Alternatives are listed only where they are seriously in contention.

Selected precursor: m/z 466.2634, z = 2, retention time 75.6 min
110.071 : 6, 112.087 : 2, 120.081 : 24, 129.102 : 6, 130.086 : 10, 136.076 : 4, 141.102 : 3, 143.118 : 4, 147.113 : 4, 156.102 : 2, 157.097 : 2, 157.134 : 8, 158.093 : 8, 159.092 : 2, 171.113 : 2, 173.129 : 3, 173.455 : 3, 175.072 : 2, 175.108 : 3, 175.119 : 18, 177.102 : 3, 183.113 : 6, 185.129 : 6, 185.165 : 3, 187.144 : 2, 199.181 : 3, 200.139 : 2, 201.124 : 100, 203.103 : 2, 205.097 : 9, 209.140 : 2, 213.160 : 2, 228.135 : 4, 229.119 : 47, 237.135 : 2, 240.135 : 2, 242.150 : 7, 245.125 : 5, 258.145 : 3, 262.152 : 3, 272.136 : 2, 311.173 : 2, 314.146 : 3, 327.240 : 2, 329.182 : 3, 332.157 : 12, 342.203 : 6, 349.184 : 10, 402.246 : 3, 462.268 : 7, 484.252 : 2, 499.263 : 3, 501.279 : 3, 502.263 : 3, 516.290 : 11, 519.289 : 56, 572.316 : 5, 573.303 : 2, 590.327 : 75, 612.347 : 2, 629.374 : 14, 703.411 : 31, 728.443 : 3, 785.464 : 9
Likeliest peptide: DLLAGISSR
Confidence: near certain, 99%
Next best: none found
Modifications: none
Intensity explained: 72%
Bond coverage: 7 of 8
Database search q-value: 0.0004
Protein: Anaerobic ribonucleoside-triphosphate reductase (nrdD, D5RA83)
Residues: 128-136
Order not shown by the fragments: D1-L2
Fragment matches: 201.124 [a2], 590.327 [y6], 519.289 [y5], 229.119 [b2], 703.411 [y7], 175.119 [y1], 332.157 [y3-NH3], 349.184 [y3], 158.093 [y1-NH3], 157.134 [internal LA-CO], 462.268 [y4], 242.150 [internal LAG], 185.129 [internal LA], 342.203 [b3], 572.316 [y6-H2O], 245.125 [y2-NH3], 143.118 [internal GI-CO], 262.152 [y2], 258.145 [internal GIS], 502.263 [y5-NH3], 501.279 [y5-H2O], 329.182 [internal AGIS], 573.303 [y6-NH3], 112.087 [R-NH3 immonium], 240.135 [internal GIS-H2O], 175.072 [internal SS], 171.113 [internal GI]

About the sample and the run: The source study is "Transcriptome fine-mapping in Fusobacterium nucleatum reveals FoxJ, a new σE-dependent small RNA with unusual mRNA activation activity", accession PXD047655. The sample originates from Fusobacterium nucleatum subsp. nucleatum ATCC 23726. Experimental condition: strain: ATCC 23726; material: cells; genome: NZ_CP028109.1. Digested with trypsin. Instrument = Orbitrap Fusion; fragmentation = HCD.